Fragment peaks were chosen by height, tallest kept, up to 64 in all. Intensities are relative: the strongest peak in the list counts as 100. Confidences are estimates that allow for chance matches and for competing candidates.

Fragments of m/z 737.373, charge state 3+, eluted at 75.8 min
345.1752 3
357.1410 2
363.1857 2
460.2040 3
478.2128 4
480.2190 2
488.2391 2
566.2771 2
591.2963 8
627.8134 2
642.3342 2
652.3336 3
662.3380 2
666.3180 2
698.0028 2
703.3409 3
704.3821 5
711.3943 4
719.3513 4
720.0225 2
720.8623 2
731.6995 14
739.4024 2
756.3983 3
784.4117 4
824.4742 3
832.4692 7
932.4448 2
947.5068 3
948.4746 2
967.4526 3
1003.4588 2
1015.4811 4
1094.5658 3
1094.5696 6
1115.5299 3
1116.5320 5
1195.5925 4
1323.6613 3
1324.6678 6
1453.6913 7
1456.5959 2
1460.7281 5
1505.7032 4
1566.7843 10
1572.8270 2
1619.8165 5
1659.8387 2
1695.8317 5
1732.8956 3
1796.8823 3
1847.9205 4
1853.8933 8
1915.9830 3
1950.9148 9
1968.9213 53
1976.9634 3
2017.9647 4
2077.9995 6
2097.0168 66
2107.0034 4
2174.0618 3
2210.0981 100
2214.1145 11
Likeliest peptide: LKDGTELEETFDKIIDESK [99%]
Modified residues: none
Formula: C96H156N22O37
Theoretical neutral mass: 2209.1002 Da
Intensity explained: 76%
Bond coverage: 17 of 18
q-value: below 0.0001
Stretches of unproven order: S18-K19
Ions assigned:
345.1752 3 y3-H2O
357.1410 2 ?
363.1857 2 y3
460.2040 3 y4-H2O
478.2128 4 y4
480.2190 2 ?
488.2391 2 ?
566.2771 2 ?
591.2963 8 y5
627.8134 2 ?
642.3342 2 ?
652.3336 3 ?
662.3380 2 ?
666.3180 2 ?
698.0028 2 ?
703.3409 3 ?
704.3821 5 y6
711.3943 4 ?
719.3513 4 ?
720.0225 2 ?
720.8623 2 ?
731.6995 14 precursor-NH3^3
739.4024 2 b7-H2O
756.3983 3 ?
784.4117 4 ?
824.4742 3 ?
832.4692 7 y7
932.4448 2 ?
947.5068 3 y8
948.4746 2 ?
967.4526 3 ?
1003.4588 2 ?
1015.4811 4 b9
1094.5658 3 ?
1094.5696 6 y9
1115.5299 3 ?
1116.5320 5 b10
1195.5925 4 ?
1323.6613 3 ?
1324.6678 6 y11
1453.6913 7 y12
1456.5959 2 ?
1460.7281 5 ?
1505.7032 4 ?
1566.7843 10 y13
1572.8270 2 ?
1619.8165 5 b14
1659.8387 2 ?
1695.8317 5 y14
1732.8956 3 b15
1796.8823 3 y15
1847.9205 4 b16
1853.8933 8 y16
1915.9830 3 ?
1950.9148 9 y17-H2O
1968.9213 53 y17
1976.9634 3 b17
2017.9647 4 ?
2077.9995 6 ?
2097.0168 66 y18
2107.0034 4 ?
2174.0618 3 ?
2210.0981 100 precursor
2214.1145 11 ?

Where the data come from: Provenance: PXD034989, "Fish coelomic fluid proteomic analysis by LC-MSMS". Digestion: trypsin. The instrument used was timsTOF Pro.